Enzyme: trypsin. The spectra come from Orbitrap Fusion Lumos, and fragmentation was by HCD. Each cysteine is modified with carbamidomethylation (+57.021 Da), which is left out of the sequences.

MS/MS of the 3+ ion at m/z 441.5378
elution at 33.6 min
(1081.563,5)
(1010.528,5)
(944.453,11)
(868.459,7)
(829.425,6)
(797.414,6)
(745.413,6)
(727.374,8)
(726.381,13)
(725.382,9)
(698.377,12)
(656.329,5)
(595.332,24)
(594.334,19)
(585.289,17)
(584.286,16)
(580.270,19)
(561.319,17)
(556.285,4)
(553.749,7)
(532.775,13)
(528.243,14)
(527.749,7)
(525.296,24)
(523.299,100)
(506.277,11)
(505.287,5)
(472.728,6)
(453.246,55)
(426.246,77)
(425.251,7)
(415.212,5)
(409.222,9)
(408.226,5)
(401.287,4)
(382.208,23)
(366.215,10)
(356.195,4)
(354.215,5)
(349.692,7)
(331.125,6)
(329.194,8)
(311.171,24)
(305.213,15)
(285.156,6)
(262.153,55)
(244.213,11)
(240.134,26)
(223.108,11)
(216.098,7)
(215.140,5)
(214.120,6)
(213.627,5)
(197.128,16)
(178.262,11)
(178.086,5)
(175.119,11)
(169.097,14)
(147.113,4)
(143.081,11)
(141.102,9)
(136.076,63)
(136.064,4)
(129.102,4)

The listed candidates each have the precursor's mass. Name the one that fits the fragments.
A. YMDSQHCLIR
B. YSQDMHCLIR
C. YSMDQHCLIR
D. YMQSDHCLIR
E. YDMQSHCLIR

Candidate B. Compare the matched b and y ions: 6 for A, 10 for B, 6 for C, 6 for D and 6 for E.

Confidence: 99%
Annotated peaks: 136.076 is immonium Y, 580.270 is y9^2, 561.319 is y4, 528.243 is y8-17^2, 698.377 is y5, 175.119 is y1, 944.453 is y7, 223.108 is a2, 527.749 is y8-18^2, 349.692 is y5^2, 472.728 is y7^2, 829.425 is y6, 331.125 is internal SQD, 415.212 is y6^2, 401.287 is y3